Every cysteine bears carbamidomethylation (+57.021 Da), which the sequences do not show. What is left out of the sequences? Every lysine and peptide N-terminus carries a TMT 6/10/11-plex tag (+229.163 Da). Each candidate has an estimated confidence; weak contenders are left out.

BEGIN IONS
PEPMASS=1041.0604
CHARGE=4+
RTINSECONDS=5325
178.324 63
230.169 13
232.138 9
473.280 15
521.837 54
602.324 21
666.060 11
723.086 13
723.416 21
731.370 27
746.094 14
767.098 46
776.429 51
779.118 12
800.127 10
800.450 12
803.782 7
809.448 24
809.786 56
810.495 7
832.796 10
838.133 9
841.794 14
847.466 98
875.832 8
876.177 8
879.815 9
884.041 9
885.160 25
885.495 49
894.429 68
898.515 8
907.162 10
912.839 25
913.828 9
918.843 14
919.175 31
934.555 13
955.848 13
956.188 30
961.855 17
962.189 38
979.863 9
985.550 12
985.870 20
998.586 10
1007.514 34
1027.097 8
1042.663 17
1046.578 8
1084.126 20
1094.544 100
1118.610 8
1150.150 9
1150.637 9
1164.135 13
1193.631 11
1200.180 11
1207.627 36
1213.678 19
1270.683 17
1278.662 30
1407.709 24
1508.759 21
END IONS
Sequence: VLKQDGKYFTQGNCVNLTEALSLYEEQLGR - 99%
PTMs: only the fixed ones
Chemical formula: C176[13C]12H301N44[15N]3O56S
Monoisotopic mass: 4160.2185 Da
Mass error: -1.4 ppm
Share of listed intensity explained: 72%
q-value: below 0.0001
Order not shown by the fragments: V1-D5, G6-Y8, Q27-L28, G29-R30
Labelled peaks: 1094.544 y9, 847.466 b16 3+, 894.429 y7, 809.786 b15 3+ M+1, 521.837 b5 2+, 776.429 b14 3+, 885.495 b17 3+ M+1, 962.189 b19 3+ M+1, 1207.627 y10, 1007.514 y8, 919.175 b18 3+ M+1, 1278.662 y11, 731.370 y6, 885.160 b17 3+, 809.448 b15 3+, 1407.709 y12, 723.416 b13 3+ M+1, 602.324 y5, 1508.759 y13, 1084.126 b13 2+, 1213.678 b15 2+, 1042.663 b5, 961.855 b19 3+, 1270.683 b16 2+, 473.280 y4, 918.843 b18 3+, 230.169 intact tag, 723.086 b13 3+, 1164.135 b14 2+, 934.555 b10 2+, 985.550 b20 3+, 666.060 b11 3+, 998.586 b11 2+, 232.138 y2, 884.041 b9 2+, 1027.097 b12 2+, 810.495 b8 2+

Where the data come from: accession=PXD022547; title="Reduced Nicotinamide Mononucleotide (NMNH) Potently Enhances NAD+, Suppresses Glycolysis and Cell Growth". Species sampled: Homo sapiens. Sample details: material: cultured cells. Digestion enzyme: trypsin. MS2 spectra: HCD, acquired on Orbitrap Fusion Lumos.